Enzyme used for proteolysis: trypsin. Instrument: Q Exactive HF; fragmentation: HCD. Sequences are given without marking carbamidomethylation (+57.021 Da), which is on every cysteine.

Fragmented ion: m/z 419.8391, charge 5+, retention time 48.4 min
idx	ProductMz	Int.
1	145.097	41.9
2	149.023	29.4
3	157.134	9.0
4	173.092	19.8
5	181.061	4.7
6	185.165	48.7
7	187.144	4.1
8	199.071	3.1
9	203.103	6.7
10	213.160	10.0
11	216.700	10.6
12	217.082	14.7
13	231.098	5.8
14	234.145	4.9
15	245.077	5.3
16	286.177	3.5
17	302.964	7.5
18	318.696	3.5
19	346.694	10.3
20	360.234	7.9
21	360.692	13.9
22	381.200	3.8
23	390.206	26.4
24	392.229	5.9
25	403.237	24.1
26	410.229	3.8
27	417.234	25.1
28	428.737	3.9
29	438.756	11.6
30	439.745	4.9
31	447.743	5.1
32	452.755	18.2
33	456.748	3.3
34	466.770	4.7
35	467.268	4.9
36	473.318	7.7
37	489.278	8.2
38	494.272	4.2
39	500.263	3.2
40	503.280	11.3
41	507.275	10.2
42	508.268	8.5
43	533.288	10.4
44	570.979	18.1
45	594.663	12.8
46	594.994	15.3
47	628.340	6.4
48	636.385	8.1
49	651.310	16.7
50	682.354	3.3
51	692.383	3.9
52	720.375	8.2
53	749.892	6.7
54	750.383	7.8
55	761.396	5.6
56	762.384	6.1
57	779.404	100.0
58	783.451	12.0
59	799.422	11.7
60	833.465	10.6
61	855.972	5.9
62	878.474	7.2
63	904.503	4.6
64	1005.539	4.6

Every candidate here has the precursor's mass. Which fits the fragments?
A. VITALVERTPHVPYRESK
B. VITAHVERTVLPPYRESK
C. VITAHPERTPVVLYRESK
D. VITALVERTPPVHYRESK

Final answer: A, VITALVERTPHVPYRESK.

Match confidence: 0.99
Identified fragments:
y2: 234.15
y5: 682.35
y6: 779.40
y6(2+): 390.21
y7: 878.47
y7(2+): 439.75
y8(2+): 508.27
y12(2+): 749.89
y12(3+): 500.26
y13(2+): 799.42
y13(3+): 533.29
y14(2+): 855.97
y14(3+): 570.98
y15(3+): 594.66
y16(3+): 628.34
b2: 213.16
y3-H2O(2+): 173.09
y6-H2O: 761.40
y6-NH3: 762.38
y6-H2O(2+): 381.20
a2: 185.17
internal ES-H2O: 199.07
internal ES: 217.08
internal ITA: 286.18
y15(3+) isotope: 594.99